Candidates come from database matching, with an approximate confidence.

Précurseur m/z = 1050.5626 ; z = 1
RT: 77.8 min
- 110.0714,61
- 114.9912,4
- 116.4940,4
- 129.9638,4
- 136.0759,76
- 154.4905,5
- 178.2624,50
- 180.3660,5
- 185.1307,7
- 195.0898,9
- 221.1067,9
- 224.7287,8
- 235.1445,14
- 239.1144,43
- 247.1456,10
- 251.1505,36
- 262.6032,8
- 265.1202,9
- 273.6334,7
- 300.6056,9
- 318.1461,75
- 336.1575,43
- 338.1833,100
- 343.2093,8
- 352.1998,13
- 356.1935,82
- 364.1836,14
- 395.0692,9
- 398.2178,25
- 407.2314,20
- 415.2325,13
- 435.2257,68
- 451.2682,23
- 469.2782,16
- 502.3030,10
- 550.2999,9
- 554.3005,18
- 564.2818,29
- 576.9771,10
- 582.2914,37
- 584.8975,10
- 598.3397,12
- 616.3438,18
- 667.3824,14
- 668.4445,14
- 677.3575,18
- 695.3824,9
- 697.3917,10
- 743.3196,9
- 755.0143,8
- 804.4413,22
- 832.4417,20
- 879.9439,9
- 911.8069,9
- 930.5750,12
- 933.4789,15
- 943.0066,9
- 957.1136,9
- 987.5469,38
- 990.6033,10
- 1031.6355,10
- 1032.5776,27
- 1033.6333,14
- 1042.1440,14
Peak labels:
y3 +HTV	356.1935
y4 +L	469.2782
y5 +F	616.3438
b3 +ATY	336.1575
b4 +V	435.2257
b5 +F	582.2914
b6 +L	695.3824
b7 +H	832.4417
b8 +T	933.4789
y3-H2O	338.1833
y4-H2O	451.2682
y5-H2O	598.3397
y6-H2O	697.3917
b5-H2O	564.2818
b6-H2O	677.3575
a4	407.2314
a5	554.3005
a6	667.3824
a7	804.4413
internal-HT	239.1144
internal-VF	247.1456
internal-LH	251.1505
internal-TY	265.1202
internal-LHT	352.1998
internal-FLH	398.2178
imm(H)	110.0714
imm(Y)	136.0759
Likeliest peptide: ATYVFLHTV
Posterior probability: 99%
Alternatives: none in contention
Chemical formula: C51H75N11O13; Monoisotopic mass: 1049.5546 Da; Mass error: +0.7 ppm; Matched intensity: 63%; Bonds covered: 6 of 8; Organism: Homo sapiens; Measured neutral mass: 1049.555 Da; Order not shown by the fragments: A1-Y3

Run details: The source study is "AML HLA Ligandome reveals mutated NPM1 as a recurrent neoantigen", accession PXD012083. Sample source (organism): Homo sapiens. Sample details: clinical group: acute myeloid leukemia; extract: HLA-bound peptides (immunoprecipitation). No enzymatic digestion preceded the measurement of these peptides. These are HCD spectra.